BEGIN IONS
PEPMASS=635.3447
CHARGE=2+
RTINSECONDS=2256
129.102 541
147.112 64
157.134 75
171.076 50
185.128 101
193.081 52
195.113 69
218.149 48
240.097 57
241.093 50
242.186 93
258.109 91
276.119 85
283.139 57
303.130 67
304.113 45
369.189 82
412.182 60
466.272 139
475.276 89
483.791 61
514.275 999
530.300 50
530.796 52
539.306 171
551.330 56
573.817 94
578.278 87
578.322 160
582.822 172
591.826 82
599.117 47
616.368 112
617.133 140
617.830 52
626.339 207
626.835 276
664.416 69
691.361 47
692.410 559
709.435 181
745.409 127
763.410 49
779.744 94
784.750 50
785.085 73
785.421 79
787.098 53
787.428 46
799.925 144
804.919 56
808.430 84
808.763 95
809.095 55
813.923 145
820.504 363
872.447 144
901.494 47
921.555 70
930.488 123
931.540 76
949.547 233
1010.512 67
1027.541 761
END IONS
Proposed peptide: (-17.03)-QTRPILKEQSS
Probability: 0.99
Matched intensity: 35%; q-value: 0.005; Protein: Keratin, type I cytoskeletal 16 (KRT16, P08779); Order not fixed by the main ion series: Q1-R3, P4-I5
Interpreted peaks: 193.081 -> y2, 303.130 -> y3-H2O, 304.113 -> y3-NH3, 369.189 -> b3, 466.272 -> b8-H2O^2, 475.276 -> b8^2, 530.300 -> b9-H2O^2, 530.796 -> b9-NH3^2, 539.306 -> b9^2, 573.817 -> b10-H2O^2, 578.278 -> y5, 582.822 -> b10^2, 626.339 -> precursor-H2O^2, 626.835 -> precursor-NH3^2, 664.416 -> a6, 691.361 -> y6, 692.410 -> b6, 820.504 -> b7, 901.494 -> y8, 921.555 -> a8, 931.540 -> b8-H2O, 949.547 -> b8

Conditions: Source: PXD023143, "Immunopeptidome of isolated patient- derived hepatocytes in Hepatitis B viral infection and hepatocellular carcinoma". The sample was obtained from Homo sapiens. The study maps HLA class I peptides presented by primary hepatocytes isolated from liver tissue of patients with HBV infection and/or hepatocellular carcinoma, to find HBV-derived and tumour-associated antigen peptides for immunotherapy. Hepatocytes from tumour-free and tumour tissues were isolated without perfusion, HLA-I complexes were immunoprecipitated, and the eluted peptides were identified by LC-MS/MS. Recorded for this sample: extract: HLA-I bound peptides (immunoprecipitation). The analysis was done without digesting the sample with a protease. Mass spectrometer: Orbitrap Fusion Lumos. Fragmentation method: HCD.